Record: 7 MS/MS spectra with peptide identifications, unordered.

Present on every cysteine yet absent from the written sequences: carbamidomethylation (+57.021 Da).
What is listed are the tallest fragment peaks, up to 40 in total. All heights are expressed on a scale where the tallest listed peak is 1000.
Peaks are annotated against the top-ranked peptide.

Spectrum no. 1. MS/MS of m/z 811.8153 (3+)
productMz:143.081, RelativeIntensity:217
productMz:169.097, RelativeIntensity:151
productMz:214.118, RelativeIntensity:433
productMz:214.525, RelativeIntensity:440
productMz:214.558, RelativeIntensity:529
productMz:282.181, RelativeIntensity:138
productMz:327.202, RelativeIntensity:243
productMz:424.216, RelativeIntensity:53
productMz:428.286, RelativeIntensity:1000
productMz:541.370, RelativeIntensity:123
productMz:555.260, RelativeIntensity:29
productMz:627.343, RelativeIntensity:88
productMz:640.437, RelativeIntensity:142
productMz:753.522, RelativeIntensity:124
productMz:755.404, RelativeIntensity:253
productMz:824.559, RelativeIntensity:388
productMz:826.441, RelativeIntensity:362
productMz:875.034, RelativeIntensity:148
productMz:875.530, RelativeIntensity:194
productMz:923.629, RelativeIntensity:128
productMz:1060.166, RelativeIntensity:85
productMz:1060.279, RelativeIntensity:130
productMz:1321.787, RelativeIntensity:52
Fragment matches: 428.286: y4, 541.370: y5, 640.437: y6, 753.522: y7, 824.559: y8, 923.629: y9, 875.034: y18++, 143.081: b2, 214.118: b3, 327.202: b4, 424.216: b5-NH3, 555.260: b6-NH3, 169.097: internal PA, 282.181: internal LPA, 875.530: y18++ isotope
Assignment: AAALNMIPTKTGAAQAVALVLPALK
ID confidence: 90%
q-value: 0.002
Residues whose order the peaks leave open: N5-I7, P8-A16, P22-K25

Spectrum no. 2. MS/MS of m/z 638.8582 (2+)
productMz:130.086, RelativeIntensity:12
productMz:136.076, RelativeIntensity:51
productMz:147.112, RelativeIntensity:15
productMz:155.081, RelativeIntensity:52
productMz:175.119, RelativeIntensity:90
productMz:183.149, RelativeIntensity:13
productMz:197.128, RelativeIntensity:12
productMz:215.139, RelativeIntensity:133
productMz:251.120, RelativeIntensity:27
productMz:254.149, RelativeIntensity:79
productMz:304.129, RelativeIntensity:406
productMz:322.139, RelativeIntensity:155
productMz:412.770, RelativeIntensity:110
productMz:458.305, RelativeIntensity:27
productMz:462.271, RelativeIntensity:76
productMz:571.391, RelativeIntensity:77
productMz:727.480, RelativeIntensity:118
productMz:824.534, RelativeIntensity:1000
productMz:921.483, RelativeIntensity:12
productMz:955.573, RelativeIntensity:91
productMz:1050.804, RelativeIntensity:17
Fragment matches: 175.119: y1, 458.305: y4, 571.391: y5, 727.480: y7, 824.534: y8, 412.770: y8++, 955.573: y9, 322.139: b3, 304.129: b3-H2O, 155.081: internal PG, 254.149: internal PGV
Assignment: SSFMPGVILAVR
ID confidence: 99%
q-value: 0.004
Residues whose order the peaks leave open: S1-F3, G6-V7, L9-V11

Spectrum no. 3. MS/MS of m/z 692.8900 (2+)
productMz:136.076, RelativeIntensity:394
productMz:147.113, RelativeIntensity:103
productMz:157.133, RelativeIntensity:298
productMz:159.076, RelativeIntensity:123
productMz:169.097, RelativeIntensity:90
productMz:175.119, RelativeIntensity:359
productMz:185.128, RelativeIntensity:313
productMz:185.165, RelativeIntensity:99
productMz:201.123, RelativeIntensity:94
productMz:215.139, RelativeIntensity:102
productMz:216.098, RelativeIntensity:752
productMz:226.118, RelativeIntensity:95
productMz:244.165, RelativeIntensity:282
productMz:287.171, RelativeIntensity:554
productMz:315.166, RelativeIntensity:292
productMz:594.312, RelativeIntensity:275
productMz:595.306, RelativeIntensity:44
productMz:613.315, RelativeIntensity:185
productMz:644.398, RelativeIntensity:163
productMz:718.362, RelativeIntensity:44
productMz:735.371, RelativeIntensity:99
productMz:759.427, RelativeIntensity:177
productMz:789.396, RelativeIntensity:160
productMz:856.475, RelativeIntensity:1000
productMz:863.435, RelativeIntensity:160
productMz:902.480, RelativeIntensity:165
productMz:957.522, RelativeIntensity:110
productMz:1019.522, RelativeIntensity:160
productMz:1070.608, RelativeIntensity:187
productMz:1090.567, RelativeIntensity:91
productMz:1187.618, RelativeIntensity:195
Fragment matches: 147.113: y1, 244.165: y2, 644.398: y6, 759.427: y7, 856.475: y8, 957.522: y9, 1070.608: y10, 159.076: b2, 216.098: b3, 315.166: b4, 287.171: a4, 201.123: internal VT, 215.139: internal LT, 613.315: internal PDSVTL
Assignment: TGGVLTPDSVTLPK
ID confidence: 99%
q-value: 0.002
Residues whose order the peaks leave open: T1-G2, S9-L12

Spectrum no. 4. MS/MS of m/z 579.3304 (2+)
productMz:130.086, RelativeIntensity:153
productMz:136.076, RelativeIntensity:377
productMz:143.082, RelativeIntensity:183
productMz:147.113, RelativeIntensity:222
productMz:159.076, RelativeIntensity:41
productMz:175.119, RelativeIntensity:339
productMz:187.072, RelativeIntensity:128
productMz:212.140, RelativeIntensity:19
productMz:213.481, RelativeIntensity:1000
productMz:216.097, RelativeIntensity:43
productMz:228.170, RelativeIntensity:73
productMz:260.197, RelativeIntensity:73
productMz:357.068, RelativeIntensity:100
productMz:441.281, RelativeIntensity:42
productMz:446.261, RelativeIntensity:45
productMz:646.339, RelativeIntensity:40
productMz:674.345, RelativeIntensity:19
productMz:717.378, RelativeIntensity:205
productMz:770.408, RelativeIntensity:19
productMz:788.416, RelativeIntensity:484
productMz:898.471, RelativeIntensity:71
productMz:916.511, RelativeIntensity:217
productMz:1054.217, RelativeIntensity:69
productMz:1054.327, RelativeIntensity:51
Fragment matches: 147.113: y1, 260.197: y2, 446.261: y4, 646.339: y6, 717.378: y7, 788.416: y8, 916.511: y9, 143.082: b2, 441.281: b5, 898.471: b10, 130.086: y1-NH3, 770.408: y8-H2O, 159.076: internal EG-CO, 187.072: internal EG, 228.170: internal VK
Assignment: AAVKAAAEGELK
ID confidence: 99%
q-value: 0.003
Residues whose order the peaks leave open: A7-E8, G9-E10

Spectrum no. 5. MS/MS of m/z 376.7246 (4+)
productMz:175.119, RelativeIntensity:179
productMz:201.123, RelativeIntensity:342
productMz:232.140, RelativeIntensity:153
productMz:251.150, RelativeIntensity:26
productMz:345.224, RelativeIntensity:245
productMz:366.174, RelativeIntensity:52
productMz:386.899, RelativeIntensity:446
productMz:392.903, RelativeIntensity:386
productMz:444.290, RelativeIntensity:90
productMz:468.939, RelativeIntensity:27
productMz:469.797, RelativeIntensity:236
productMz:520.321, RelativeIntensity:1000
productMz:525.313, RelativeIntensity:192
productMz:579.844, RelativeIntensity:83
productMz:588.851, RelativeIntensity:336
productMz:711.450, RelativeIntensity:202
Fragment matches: 175.119: y1, 232.140: y2, 345.224: y3, 444.290: y4, 711.450: y7, 469.797: y9++, 520.321: y10++, 588.851: y11++, 392.903: y11+++, 468.939: y13+++, 579.844: y11-H2O++, 251.150: internal LH, 366.174: internal DLH
Assignment: VDLHTARPGIVIGR
ID confidence: 99%
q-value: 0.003
Residues whose order the peaks leave open: D2-L3, A6-R7, P8-I10

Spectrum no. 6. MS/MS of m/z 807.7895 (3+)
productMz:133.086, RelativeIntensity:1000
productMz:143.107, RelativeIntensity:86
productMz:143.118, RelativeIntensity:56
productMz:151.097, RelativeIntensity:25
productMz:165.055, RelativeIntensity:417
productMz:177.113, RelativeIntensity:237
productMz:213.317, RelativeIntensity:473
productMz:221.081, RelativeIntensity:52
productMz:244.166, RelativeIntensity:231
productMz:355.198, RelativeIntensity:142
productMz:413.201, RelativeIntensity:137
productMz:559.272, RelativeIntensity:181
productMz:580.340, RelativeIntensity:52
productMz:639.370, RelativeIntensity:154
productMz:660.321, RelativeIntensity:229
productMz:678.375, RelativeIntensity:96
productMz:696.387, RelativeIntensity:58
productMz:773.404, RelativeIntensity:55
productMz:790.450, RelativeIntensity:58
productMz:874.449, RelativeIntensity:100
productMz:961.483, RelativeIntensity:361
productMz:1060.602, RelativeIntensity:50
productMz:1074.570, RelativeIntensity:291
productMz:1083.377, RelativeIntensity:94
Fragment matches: 244.166: y2, 559.272: y5, 660.321: y6, 773.404: y7, 874.449: y8, 961.483: y9, 1074.570: y10, 355.198: b4, 696.387: b7, 143.118: a2, 413.201: internal PSID, 639.370: internal PSIDLL
Assignment: GIPSIDLLGPAITVISTLTGEEPK
ID confidence: 90%
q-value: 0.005
Residues whose order the peaks leave open: G1-S4, I5-L7, L8-V14, G20-E22, P23-K24

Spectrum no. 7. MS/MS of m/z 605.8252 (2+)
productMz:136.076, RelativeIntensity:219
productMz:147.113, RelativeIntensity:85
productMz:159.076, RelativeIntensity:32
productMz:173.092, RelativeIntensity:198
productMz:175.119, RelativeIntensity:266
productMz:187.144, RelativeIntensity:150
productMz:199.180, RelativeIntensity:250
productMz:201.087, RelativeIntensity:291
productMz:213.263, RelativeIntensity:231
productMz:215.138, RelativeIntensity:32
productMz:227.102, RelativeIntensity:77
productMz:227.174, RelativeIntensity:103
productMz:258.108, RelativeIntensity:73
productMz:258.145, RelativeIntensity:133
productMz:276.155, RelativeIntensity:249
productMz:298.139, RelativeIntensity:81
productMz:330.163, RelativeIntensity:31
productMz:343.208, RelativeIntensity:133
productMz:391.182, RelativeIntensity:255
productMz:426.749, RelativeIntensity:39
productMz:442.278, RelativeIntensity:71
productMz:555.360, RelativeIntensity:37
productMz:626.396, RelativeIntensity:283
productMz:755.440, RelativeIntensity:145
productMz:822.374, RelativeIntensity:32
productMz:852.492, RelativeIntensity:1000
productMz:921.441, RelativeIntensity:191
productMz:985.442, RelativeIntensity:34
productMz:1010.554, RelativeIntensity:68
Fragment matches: 175.119: y1, 343.208: y3, 442.278: y4, 555.360: y5, 626.396: y6, 755.440: y7, 852.492: y8, 426.749: y8++, 1010.554: y10, 201.087: b2, 258.108: b3, 173.092: a2, 159.076: internal GT, 227.102: internal PE, 298.139: internal PEA
Assignment: AEGTPEAIVPAR
ID confidence: 99%
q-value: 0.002
Residues whose order the peaks leave open: A1-E2, P10-A11

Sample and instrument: The peptides result from digestion with trypsin. Acquisition was done on Q Exactive.